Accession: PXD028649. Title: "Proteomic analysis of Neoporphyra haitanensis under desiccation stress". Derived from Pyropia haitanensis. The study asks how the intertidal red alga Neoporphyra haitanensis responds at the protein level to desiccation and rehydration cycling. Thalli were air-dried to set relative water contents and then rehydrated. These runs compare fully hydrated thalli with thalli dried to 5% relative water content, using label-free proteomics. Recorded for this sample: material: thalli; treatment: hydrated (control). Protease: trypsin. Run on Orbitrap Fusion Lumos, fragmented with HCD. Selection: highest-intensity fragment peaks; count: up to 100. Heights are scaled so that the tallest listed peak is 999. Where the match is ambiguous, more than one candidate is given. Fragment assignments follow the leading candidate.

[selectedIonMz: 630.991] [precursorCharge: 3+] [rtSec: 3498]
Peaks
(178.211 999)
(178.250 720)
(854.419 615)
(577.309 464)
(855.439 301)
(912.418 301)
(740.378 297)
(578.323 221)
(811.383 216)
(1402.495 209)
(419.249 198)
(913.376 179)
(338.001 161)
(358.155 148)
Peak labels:
y3: 419.249
y5: 577.309
y6: 740.378
y7: 854.419
b3: 358.155
b7: 811.383
Proposed sequence: NWGPQIDLLNYSAPFR
Reliability: 90%
Modified residues: none
Matched intensity: 39%
Observed mass: 1889.951 Da
Residues the ladder does not order: N1-G3, P4-D7, S12-A13, P14-R16